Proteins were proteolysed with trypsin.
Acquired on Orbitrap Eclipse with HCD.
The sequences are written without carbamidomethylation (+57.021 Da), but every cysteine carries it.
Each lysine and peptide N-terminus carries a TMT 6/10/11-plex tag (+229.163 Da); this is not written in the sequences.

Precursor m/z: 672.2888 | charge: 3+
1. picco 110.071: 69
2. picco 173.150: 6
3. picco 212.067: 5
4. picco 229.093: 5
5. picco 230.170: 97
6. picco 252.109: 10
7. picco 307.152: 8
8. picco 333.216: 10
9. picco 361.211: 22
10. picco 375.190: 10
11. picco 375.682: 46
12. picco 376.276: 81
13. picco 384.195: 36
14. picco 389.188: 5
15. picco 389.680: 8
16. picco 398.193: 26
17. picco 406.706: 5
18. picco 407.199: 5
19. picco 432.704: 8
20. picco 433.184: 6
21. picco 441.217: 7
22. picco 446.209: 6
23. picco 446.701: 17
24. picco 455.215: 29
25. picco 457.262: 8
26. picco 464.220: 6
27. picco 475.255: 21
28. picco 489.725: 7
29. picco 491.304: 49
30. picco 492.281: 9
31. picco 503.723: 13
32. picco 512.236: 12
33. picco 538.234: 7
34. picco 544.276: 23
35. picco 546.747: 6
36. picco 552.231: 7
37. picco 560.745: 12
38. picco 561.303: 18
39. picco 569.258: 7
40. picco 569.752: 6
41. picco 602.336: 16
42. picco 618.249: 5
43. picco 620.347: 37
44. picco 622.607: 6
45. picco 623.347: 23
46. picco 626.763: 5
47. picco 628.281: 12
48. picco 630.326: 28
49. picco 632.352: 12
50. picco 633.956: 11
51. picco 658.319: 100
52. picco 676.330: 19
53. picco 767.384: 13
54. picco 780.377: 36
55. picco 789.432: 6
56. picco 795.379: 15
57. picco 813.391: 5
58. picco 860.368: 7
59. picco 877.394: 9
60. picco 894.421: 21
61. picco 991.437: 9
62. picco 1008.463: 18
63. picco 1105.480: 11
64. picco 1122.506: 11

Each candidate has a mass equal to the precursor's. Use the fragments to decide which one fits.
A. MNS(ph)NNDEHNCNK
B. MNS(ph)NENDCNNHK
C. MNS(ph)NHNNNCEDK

(C)
b and y ions matched: 3 for A, 3 for B and 10 for C.

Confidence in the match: very high
Fragment assignments: [(658.32, "b4-H3PO4"), (230.17, "cleaved tag"), (376.28, "y1"), (110.07, "imm H"), (491.30, "y2"), (620.35, "y3"), (780.38, "y4"), (455.22, "b6-H3PO4^2"), (398.19, "b5-H3PO4^2"), (544.28, "b3-H3PO4"), (361.21, "b1"), (894.42, "y5"), (475.26, "b2"), (1008.46, "y6"), (602.34, "y3-H2O"), (795.38, "b5-H3PO4"), (512.24, "b7-H3PO4^2"), (1122.51, "y7"), (1105.48, "y7-NH3"), (333.22, "a1"), (252.11, "int(NH)"), (877.39, "y5-NH3"), (991.44, "y6-NH3"), (569.26, "b8-H3PO4^2"), (618.25, "b8^2"), (229.09, "int(NN)")]